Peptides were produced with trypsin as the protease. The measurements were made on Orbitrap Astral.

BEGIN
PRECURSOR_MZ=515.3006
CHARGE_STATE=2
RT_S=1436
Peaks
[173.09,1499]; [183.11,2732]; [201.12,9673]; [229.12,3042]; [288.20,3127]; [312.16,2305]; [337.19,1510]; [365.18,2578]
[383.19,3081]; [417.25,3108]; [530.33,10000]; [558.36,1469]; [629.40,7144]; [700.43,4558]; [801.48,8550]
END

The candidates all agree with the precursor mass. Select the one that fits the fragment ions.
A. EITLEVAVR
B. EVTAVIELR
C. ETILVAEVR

Answer: B (EVTAVIELR).

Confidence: 99%
Annotation: {"y4": 530.33, "a2": 201.12, "y7": 801.48, "y5": 629.40, "y6": 700.43, "y2": 288.20, "y3": 417.25, "b4-H2O": 383.19, "b2": 229.12, "b3-H2O": 312.16, "internal TA": 173.09}